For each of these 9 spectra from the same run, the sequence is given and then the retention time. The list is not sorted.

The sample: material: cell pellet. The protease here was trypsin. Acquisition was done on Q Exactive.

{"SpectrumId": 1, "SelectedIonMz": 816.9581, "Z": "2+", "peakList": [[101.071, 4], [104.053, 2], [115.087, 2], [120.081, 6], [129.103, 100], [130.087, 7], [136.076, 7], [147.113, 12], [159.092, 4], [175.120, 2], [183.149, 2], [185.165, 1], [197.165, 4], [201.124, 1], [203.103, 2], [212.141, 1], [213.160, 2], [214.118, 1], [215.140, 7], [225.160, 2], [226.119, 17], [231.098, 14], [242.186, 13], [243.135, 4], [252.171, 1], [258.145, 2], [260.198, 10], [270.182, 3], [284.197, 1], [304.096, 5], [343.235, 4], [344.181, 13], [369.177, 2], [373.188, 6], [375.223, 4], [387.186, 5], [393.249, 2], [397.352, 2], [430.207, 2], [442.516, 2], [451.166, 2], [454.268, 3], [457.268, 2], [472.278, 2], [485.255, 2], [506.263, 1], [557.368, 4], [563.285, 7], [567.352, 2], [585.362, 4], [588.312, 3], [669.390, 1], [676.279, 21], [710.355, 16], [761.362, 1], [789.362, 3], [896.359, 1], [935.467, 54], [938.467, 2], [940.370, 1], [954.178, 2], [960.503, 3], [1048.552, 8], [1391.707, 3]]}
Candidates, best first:
  IKTELLPQFGMDLK | 99%
Marked peaks: y1 at 147.113, y2 at 260.198, y3 at 375.223, y4 at 506.263, y5 at 563.285, y6 at 710.355, y8 at 935.467, y9 at 1048.552, b2 at 242.186, b3 at 343.235, b4 at 472.278, b5 at 585.362, y1-H2O at 129.103, y1-NH3 at 130.087, b2-NH3 at 225.160, b4-H2O at 454.268, b5-H2O at 567.352, a5 at 557.368, internal GMD at 304.096, internal TEL at 344.181, internal PQF at 373.188, internal PQFG at 430.207, internal FGMD at 451.166, internal TELL at 457.268, internal PQFGMD at 676.279, imm Q at 101.071, imm M at 104.053, imm F at 120.081
Eluted at 58.4 min

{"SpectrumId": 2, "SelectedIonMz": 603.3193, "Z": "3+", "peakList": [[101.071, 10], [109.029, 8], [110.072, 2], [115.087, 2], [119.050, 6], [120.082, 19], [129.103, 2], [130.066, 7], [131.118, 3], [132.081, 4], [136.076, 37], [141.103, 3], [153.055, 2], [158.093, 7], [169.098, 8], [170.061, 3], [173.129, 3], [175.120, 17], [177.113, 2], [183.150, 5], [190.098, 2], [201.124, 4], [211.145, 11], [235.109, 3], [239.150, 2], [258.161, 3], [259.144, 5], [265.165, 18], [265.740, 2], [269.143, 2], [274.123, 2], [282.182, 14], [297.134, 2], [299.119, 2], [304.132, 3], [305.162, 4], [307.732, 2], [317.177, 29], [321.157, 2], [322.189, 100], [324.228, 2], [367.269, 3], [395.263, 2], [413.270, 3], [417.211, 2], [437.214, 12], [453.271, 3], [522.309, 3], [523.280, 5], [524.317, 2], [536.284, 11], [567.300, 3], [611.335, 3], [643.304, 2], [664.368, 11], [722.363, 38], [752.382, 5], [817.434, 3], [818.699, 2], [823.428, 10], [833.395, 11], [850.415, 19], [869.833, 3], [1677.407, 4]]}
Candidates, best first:
  APLIEGTYLQWVDFR | 99%
Marked peaks: y1 at 175.120, y2 at 322.189, y3 at 437.214, y4 at 536.284, y5 at 722.363, y6 at 850.415, b2 at 169.098, b3 at 282.182, b4 at 395.263, y1-NH3 at 158.093, y2-NH3 at 305.162, y6-NH3 at 833.395, b7-H2O at 664.368, a2 at 141.103, a4 at 367.269, internal PL-CO at 183.150, internal PL at 211.145, internal PLI at 324.228, internal PLIE at 453.271, imm Q at 101.071, imm F at 120.082, imm Y at 136.076
Eluted at 76.1 min

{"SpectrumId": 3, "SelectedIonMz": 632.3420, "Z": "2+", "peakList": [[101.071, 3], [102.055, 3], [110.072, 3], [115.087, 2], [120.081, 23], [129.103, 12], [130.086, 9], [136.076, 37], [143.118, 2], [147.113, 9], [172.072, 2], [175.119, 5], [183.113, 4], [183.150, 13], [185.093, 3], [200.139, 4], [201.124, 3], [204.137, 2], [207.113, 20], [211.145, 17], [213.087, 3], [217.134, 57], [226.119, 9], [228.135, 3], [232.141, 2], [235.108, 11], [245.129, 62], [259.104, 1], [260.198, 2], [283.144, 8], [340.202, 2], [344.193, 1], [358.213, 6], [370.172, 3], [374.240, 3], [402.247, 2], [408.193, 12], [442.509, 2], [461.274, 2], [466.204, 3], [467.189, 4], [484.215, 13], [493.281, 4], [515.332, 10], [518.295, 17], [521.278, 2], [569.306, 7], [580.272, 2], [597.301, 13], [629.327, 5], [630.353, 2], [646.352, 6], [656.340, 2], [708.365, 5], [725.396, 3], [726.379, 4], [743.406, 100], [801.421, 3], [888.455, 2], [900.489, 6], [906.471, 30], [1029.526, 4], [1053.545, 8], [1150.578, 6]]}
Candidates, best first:
  IPFYPQGSNIK | 99%
Marked peaks: y1 at 147.113, y2 at 260.198, y3 at 374.240, y4 at 461.274, y5 at 518.295, y6 at 646.352, y7 at 743.406, y8 at 906.471, y9 at 1053.545, b2 at 211.145, b3 at 358.213, b4 at 521.278, y1-H2O at 129.103, y1-NH3 at 130.086, y6-NH3 at 629.327, y7-H2O at 725.396, y7-NH3 at 726.379, y8-H2O at 888.455, b3-H2O at 340.202, a2 at 183.150, a4 at 493.281, internal NI-CO at 200.139, internal PF-CO at 217.134, internal PQ at 226.119, internal NI at 228.135, internal PF at 245.129, internal GSN at 259.104, internal PQGS at 370.172, internal PFY at 408.193, internal PQGSN at 484.215, internal PQGSNI at 597.301, imm Q at 101.071, imm F at 120.081, imm Y at 136.076
Eluted at 45.2 min

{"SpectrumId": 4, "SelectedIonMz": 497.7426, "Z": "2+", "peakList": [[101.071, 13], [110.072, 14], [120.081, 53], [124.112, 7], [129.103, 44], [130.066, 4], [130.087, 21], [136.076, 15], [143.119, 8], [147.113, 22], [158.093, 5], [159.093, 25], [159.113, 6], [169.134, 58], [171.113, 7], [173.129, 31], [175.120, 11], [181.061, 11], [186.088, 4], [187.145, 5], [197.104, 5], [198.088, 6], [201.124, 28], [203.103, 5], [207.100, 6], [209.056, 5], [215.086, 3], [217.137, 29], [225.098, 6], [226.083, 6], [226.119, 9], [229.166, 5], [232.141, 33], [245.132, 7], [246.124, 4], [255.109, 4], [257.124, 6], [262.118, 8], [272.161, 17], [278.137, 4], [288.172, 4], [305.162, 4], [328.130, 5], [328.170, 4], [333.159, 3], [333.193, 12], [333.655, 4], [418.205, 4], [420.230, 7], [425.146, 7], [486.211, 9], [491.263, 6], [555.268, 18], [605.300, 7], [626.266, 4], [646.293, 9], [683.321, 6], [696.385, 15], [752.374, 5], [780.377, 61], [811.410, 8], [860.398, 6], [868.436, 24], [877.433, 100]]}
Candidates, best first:
  QNFNASWK | 99%
Marked peaks: y1 at 147.113, y2 at 333.193, y3 at 420.230, y4 at 491.263, y5 at 605.300, y6 at 752.374, y1-H2O at 129.103, y1-NH3 at 130.087, b2-H2O at 225.098, b2-NH3 at 226.083, b4-H2O at 486.211, a1 at 101.071, internal FNA at 333.159, imm F at 120.081, imm W at 159.093
Apparently also in the isolation window: LMTVAVPPQHADGR, 3+, precursor 497.93. Ions: y1 at 175.120, y2 at 232.141, b2 at 245.132, y4 at 418.205, y5 at 555.268, y6 at 683.321, y7 at 780.377, y8 at 877.433
Eluted at 34.2 min

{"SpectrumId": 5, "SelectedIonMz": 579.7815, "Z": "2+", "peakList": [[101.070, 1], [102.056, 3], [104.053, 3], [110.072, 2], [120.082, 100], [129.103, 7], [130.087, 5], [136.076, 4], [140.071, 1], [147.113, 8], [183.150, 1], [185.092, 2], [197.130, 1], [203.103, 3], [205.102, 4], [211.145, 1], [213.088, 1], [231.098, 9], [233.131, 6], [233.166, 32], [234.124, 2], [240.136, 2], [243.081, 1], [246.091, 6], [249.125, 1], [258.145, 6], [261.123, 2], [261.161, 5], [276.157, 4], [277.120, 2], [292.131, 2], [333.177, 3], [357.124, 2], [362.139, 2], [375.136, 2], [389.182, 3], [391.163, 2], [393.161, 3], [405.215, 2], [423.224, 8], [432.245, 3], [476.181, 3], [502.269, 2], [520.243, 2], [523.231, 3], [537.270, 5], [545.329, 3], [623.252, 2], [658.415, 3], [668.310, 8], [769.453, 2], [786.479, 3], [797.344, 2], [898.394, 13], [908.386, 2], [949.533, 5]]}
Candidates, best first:
  FLTEMNFEK | 99%
Marked peaks: y1 at 147.113, y2 at 276.157, y3 at 423.224, y4 at 537.270, y5 at 668.310, y6 at 797.344, y7 at 898.394, b2 at 261.161, y1-H2O at 129.103, y1-NH3 at 130.087, y2-H2O at 258.145, y3-H2O at 405.215, y4-NH3 at 520.243, a2 at 233.166, internal TE-CO at 203.103, internal TE-H2O at 213.088, internal TE at 231.098, internal MN at 246.091, internal FE-CO at 249.125, internal FE at 277.120, internal EMN-H2O at 357.124, internal TEM at 362.139, internal EMN at 375.136, internal NFE at 391.163, internal MNF at 393.161, internal TEMN at 476.181, imm E at 102.056, imm M at 104.053, imm F at 120.082
Apparently also in the isolation window: IPYQLIVGEK, 2+, precursor 580.34. Ions: b2 at 211.145, y3 at 333.177, y4 at 432.245, b4 at 502.269, y5 at 545.329, y6 at 658.415, y7 at 786.479, y8 at 949.533
Eluted at 50.4 min

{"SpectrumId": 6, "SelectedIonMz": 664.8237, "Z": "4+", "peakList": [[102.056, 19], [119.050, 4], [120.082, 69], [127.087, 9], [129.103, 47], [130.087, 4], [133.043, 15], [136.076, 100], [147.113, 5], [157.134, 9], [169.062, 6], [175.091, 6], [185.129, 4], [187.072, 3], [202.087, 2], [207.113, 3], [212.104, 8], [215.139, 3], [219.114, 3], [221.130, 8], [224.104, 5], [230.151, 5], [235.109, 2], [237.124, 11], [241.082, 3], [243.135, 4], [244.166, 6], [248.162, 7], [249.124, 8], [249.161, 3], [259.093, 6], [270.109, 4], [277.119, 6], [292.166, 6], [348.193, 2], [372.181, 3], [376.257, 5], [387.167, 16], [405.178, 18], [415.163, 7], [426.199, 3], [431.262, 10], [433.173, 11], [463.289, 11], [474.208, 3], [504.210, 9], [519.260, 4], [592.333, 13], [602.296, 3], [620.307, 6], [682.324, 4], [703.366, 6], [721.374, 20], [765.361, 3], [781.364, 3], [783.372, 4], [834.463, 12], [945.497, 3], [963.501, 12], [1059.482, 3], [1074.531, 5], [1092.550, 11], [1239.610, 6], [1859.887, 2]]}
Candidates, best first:
  EGTYAIYKEGGFTFEELEESKTK | 99%
Marked peaks: y1 at 147.113, y2 at 248.162, y3 at 376.257, y4 at 463.289, y5 at 592.333, y6 at 721.374, y7 at 834.463, y8 at 963.501, y9 at 1092.550, y10 at 1239.610, y10 2+ at 620.307, b2 at 187.072, y1-H2O at 129.103, y1-NH3 at 130.087, y2-H2O at 230.151, y6-H2O at 703.366, y8-H2O at 945.497, y9-H2O at 1074.531, b2-H2O at 169.062, b3-H2O at 270.109, b4-H2O at 433.173, b5-H2O at 504.210, a1 at 102.056, internal AI-CO at 157.134, internal AI at 185.129, internal YA-CO at 207.113, internal EL-CO at 215.139, internal FT-CO at 221.130, internal YA at 235.109, internal EE-H2O at 241.082, internal EL at 243.135, internal FT at 249.124, internal EE at 259.093, internal FE at 277.119, internal YK at 292.166, internal YAI at 348.193, internal EEL at 372.181, imm F at 120.082, imm Y at 136.076
Eluted at 54.0 min

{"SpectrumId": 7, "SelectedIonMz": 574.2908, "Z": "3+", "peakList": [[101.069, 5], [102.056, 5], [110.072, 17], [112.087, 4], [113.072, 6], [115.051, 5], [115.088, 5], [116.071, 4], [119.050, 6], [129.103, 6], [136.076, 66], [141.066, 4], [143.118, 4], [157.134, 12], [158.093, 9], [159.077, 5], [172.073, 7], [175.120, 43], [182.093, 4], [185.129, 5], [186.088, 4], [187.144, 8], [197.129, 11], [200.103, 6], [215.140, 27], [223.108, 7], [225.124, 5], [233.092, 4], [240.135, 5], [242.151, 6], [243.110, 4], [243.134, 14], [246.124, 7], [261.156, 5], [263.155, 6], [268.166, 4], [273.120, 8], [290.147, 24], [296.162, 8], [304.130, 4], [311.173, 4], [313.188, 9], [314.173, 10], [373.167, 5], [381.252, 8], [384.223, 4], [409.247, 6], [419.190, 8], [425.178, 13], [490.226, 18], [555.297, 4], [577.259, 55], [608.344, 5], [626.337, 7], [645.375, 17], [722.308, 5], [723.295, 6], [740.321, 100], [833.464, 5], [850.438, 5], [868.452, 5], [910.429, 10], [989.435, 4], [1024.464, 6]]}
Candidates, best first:
  ELAIQAANGIYSAEDR | 99%
Marked peaks: y1 at 175.120, y2 at 290.147, y3 at 419.190, y4 at 490.226, y5 at 577.259, y6 at 740.321, y8 at 910.429, y9 at 1024.464, b2 at 243.134, b3 at 314.173, b9 at 868.452, y1-NH3 at 158.093, y2-NH3 at 273.120, y6-H2O at 722.308, y6-NH3 at 723.295, b2-H2O at 225.124, b3-H2O at 296.162, b4-H2O at 409.247, b6-H2O at 608.344, b9-H2O at 850.438, a1 at 102.056, a2 at 215.140, internal SA-H2O at 141.066, internal LA-CO at 157.134, internal SA at 159.077, internal NG at 172.073, internal LA at 185.129, internal AN at 186.088, internal QA at 200.103, internal IQ at 242.151, internal ANG at 243.110, internal AIQ at 313.188, internal AIQA at 384.223, imm R-NH3 at 112.087, imm Y at 136.076
Eluted at 51.4 min

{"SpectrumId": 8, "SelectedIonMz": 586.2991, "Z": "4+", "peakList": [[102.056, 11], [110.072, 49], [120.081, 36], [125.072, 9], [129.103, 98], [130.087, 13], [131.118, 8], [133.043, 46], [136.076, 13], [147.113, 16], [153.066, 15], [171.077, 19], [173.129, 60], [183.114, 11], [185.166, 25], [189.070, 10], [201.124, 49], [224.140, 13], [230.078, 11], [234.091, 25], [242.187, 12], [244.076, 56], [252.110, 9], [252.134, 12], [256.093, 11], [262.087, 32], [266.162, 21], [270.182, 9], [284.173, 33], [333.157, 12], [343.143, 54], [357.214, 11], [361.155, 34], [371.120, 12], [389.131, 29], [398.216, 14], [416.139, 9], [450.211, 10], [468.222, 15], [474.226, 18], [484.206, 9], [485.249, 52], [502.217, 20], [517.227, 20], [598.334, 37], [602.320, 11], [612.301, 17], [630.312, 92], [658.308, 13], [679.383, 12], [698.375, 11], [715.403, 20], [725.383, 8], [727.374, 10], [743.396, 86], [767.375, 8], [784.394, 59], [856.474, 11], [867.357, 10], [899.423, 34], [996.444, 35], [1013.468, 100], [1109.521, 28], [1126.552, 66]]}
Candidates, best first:
  IKDGTDIIC(+57.02)TVINDGEISNHK | 99%
Marked peaks: y1 at 147.113, y2 at 284.173, y3 at 398.216, y4 at 485.249, y5 at 598.334, y6 at 727.374, y7 at 784.394, y8 at 899.423, y8 2+ at 450.211, y9 at 1013.468, y10 at 1126.552, b2 at 242.187, b3 at 357.214, b6 at 630.312, b7 at 743.396, b8 at 856.474, y1-H2O at 129.103, y1-NH3 at 130.087, y2-H2O at 266.162, y4-NH3 at 468.222, y7-NH3 at 767.375, y9-NH3 at 996.444, y10-NH3 at 1109.521, b6-H2O at 612.301, b7-H2O at 725.383, a6 at 602.320, a7 at 715.403, internal TV-CO at 173.129, internal TV-H2O at 183.114, internal TV at 201.124, internal ND at 230.078, internal C(+57.02)T-CO at 234.091, internal C(+57.02)T-H2O at 244.076, internal NH at 252.110, internal C(+57.02)T at 262.087, internal C(+57.02)TV-H2O at 343.143, internal C(+57.02)TV at 361.155, internal DGTD at 389.131, imm E at 102.056, imm H at 110.072, imm C(cam) at 133.043
Eluted at 54.0 min

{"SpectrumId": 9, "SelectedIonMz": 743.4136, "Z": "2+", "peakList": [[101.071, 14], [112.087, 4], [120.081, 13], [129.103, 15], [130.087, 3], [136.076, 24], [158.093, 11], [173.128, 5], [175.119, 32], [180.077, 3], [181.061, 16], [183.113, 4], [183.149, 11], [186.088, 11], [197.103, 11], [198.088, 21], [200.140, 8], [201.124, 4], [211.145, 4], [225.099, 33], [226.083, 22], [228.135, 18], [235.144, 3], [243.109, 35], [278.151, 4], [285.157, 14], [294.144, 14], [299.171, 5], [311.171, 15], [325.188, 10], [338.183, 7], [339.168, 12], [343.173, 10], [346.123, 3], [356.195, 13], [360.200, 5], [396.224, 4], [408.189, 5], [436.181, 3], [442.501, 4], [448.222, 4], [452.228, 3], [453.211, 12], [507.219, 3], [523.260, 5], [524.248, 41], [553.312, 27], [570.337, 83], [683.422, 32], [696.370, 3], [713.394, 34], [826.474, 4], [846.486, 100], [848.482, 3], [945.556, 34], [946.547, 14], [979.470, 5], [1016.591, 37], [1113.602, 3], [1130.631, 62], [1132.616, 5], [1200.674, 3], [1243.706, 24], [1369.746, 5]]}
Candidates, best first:
  QNINAVYIPINAR | 99%
Marked peaks: y1 at 175.119, y3 at 360.200, y5 at 570.337, y6 at 683.422, y7 at 846.486, y8 at 945.556, y9 at 1016.591, y10 at 1130.631, b2 at 243.109, b3 at 356.195, y1-NH3 at 158.093, y3-NH3 at 343.173, y5-NH3 at 553.312, y10-NH3 at 1113.602, b2-H2O at 225.099, b2-NH3 at 226.083, b3-H2O at 338.183, b3-NH3 at 339.168, b4-H2O at 452.228, b4-NH3 at 453.211, b5-H2O at 523.260, b5-NH3 at 524.248, a1 at 101.071, internal IP-CO at 183.149, internal NA at 186.088, internal NI-CO at 200.140, internal IP at 211.145, internal NI at 228.135, internal NAV at 285.157, internal INA at 299.171, internal PIN at 325.188, internal PINA at 396.224, internal NAVY at 448.222, imm R-NH3 at 112.087, imm Y at 136.076
Eluted at 50.7 min